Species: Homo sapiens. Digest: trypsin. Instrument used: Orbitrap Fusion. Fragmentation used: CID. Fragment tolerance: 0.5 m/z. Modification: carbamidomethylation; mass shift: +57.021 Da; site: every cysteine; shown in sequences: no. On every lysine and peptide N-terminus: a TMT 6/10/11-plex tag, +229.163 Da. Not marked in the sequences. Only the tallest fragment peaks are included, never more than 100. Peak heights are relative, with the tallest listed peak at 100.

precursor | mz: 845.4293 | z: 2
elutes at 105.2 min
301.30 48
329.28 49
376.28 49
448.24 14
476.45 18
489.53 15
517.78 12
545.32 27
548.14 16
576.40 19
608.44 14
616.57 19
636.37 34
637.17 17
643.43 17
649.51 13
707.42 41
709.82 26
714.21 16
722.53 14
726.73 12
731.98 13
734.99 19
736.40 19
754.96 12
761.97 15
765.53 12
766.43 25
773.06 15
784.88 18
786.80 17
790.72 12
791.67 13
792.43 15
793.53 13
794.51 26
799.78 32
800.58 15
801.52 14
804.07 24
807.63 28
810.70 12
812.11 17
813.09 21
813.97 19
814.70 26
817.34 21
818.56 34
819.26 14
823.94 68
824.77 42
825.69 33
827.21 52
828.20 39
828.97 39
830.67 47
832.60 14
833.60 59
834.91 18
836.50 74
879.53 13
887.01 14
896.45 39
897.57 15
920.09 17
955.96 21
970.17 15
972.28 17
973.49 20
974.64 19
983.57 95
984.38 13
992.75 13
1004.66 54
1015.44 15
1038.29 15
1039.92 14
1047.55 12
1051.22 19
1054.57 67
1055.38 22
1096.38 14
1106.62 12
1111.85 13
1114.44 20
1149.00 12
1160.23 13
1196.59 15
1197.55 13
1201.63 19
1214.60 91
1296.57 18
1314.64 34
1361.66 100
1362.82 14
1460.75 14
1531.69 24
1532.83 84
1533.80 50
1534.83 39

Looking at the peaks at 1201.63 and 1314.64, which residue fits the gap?
Taking the difference yields 113.01, in agreement with leucine or isoleucine (L/I), residue mass 113.08.

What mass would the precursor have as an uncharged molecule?
The calculation (m/z − 1.00728) × 2 returns 1688.844 Da.

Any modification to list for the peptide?
No, none.

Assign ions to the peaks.
376.28 y1, 489.53 y2, 576.40 y3, 736.40 y4, 896.45 y5, 983.57 y6, 1054.57 y7, 1214.60 y8, 1361.66 y9, 329.28 b1, 476.45 b2, 636.37 b3, 707.42 b4, 794.51 b5, 1114.44 b7, 1201.63 b8, 1314.64 b9, 1196.59 y8-H2O, 1296.57 b9-H2O, 301.30 a1, 608.44 a3, 836.50 prec-H2O 2+, 637.17 b3 isotope, 897.57 y5 isotope, 984.38 y6 isotope, 1055.38 y7 isotope, 1362.82 y9 isotope

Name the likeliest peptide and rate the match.
VFCASCCSLK
Assignment confidence: almost certain

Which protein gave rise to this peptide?
Zinc finger FYVE domain-containing protein 9 (ZFYVE9, O95405), residues 727 to 736.

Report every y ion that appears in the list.
y1, y2, y3, y4, y5, y6, y7, y8 and y9.

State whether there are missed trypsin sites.
Zero.

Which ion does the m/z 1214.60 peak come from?
m/z 1214.60 is identified as y8, representing the last 8 residues (CASCCSLK), charge 1+.